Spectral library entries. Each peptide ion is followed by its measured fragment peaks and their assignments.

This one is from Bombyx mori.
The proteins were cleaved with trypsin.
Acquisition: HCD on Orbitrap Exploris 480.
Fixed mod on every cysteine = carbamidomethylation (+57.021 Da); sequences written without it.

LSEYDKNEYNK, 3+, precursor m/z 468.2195
147.113/0.62 (y1)
154.050/0.18
171.077/0.21
172.108/0.16
173.129/0.58 (a2)
175.119/0.18
183.113/0.11 (b2-H2O)
189.087/1.00 (internal SE-CO)
201.124/0.25 (b2)
209.092/0.17
217.082/0.82 (internal SE)
226.119/0.49
244.094/0.13 (internal NE)
244.130/0.42 (y2-NH3)
247.108/0.18
261.156/0.56 (y2)
265.119/0.28
276.167/0.33
424.221/0.31 (y3)
455.722/0.12 (y7++)
492.240/0.14
528.735/0.11 (y8-NH3++)
537.248/0.33 (y8++)
553.261/0.15 (y4)
591.312/0.15
592.764/0.18 (y9-H2O++)
632.272/0.15
633.260/0.11
645.285/0.46 (y10++)
650.281/0.33 (y5-NH3)
667.305/0.39 (y5)
706.337/0.23
795.406/0.30 (y6)
796.419/0.11
813.340/0.11
866.348/0.15
893.398/0.14 (y7-NH3)
910.425/0.46 (y7)
1056.460/0.13 (y8-NH3)
1073.495/0.38 (y8)
Chance of being right: 99%

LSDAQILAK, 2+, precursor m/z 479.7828
101.071/0.05 (imm. Q)
102.055/0.08
104.053/0.03
110.071/0.12
119.049/0.04
120.081/0.22
129.102/0.18 (y1-H2O)
130.086/0.13 (y1-NH3)
136.076/1.00
141.102/0.06
147.044/0.04
147.113/0.22 (y1)
169.097/0.05
173.129/0.10 (a2)
175.119/0.13
181.097/0.10
186.124/0.07
199.181/0.03
201.123/0.05 (b2)
218.151/0.04 (y2)
223.107/0.04
235.144/0.06
251.152/0.04
262.140/0.05
283.144/0.04
315.130/0.05 (internal DAQ)
316.169/0.03
331.233/0.05 (y3)
357.250/0.05
402.160/0.04 (internal SDAQ)
428.215/0.03 (internal DAQI)
515.248/0.04 (b5)
643.411/0.04 (y6)
665.329/0.07
666.330/0.15
758.442/0.07 (y7)
776.380/0.05
777.367/0.07
794.385/0.03
845.473/0.12 (y8)
Chance of being right: 99%

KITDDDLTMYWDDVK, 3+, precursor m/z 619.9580
157.098/0.18
159.092/0.35 (imm. W)
191.082/0.09
197.165/0.13
205.101/0.19
214.191/0.08 (a2)
215.140/0.07 (internal IT)
231.061/0.07 (internal DD)
246.182/0.63 (y2)
267.116/0.23
322.156/0.17 (internal YW-CO)
350.150/0.17 (internal YW)
361.208/0.23 (y3)
400.114/0.23
417.140/0.35 (internal WDD)
447.137/0.22 (internal TDDD)
458.261/0.07 (b4)
465.178/0.09 (internal YWD)
476.236/0.47 (y4)
488.214/0.08
542.211/0.07
560.219/0.17
573.290/0.17 (b5)
580.207/0.25 (internal YWDD)
643.253/0.08
651.280/0.09
661.273/0.09
662.316/0.89 (y5)
670.307/0.07 (b6-H2O)
688.316/0.86 (b6)
773.407/0.19 (a7)
801.402/0.41 (b7)
825.379/1.00 (y6)
874.447/0.09
884.436/0.36 (b8-H2O)
902.452/0.27 (b8)
956.419/0.38 (y7)
957.434/0.18
1033.486/0.15 (b9)
1057.460/0.18 (y8)
Chance of being right: 99%